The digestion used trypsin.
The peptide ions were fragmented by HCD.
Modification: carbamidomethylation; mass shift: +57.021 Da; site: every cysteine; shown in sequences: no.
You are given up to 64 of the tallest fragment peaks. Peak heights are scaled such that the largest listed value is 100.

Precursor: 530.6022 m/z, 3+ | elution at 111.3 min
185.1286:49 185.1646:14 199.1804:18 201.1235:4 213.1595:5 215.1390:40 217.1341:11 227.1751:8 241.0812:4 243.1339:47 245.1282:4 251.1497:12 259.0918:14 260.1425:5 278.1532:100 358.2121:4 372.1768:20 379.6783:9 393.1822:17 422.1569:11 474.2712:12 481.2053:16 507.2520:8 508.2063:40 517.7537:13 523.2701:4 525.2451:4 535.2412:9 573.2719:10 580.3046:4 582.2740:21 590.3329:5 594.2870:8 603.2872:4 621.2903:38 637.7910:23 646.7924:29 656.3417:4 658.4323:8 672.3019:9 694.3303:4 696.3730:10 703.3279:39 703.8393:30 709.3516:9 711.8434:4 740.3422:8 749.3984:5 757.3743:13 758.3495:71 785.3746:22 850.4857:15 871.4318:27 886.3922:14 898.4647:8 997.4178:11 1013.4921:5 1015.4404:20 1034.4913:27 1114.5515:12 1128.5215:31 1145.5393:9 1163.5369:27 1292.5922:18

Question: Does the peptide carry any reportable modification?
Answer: Yes, the following: deamidation on N10.

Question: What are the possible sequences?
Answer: AIIEEYLHLN(deam)DMK
Conf.: 0.99
Lower-ranked matches: none close

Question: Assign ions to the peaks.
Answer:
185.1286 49 b(2)
185.1646 14 unassigned
199.1804 18 internal-II-28
201.1235 4 unassigned
213.1595 5 unassigned
215.1390 40 internal-IE-28
217.1341 11 unassigned
227.1751 8 internal-II
241.0812 4 internal-EE-18
243.1339 47 internal-IE
245.1282 4 unassigned
251.1497 12 internal-LH
259.0918 14 internal-EE
260.1425 5 y(2)-18
278.1532 100 y(2)
358.2121 4 unassigned
372.1768 20 internal-IEE
379.6783 9 y(6)^2
393.1822 17 y(3)
422.1569 11 internal-EEY
474.2712 12 unassigned
481.2053 16 internal-HLN(deam)D
507.2520 8 unassigned
508.2063 40 y(4)
517.7537 13 y(8)^2
523.2701 4 unassigned
525.2451 4 unassigned
535.2412 9 internal-IEEY
573.2719 10 y(9)-18^2
580.3046 4 unassigned
582.2740 21 y(9)^2
590.3329 5 unassigned
594.2870 8 unassigned
603.2872 4 y(5)-18
621.2903 38 y(5)
637.7910 23 y(10)-18^2
646.7924 29 y(10)^2
656.3417 4 unassigned
658.4323 8 unassigned
672.3019 9 unassigned
694.3303 4 y(11)-18^2
696.3730 10 unassigned
703.3279 39 y(11)^2
703.8393 30 unassigned
709.3516 9 unassigned
711.8434 4 unassigned
740.3422 8 y(6)-18
749.3984 5 unassigned
757.3743 13 unassigned
758.3495 71 y(6)
785.3746 22 unassigned
850.4857 15 unassigned
871.4318 27 y(7)
886.3922 14 unassigned
898.4647 8 unassigned
997.4178 11 unassigned
1013.4921 5 unassigned
1015.4404 20 unassigned
1034.4913 27 y(8)
1114.5515 12 unassigned
1128.5215 31 unassigned
1145.5393 9 y(9)-18
1163.5369 27 y(9)
1292.5922 18 y(10)

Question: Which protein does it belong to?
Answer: Eukaryotic translation initiation factor 4 gamma 1 (EIF4G1, Q04637), residues 1248 to 1260.

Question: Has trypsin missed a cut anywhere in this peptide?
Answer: None present.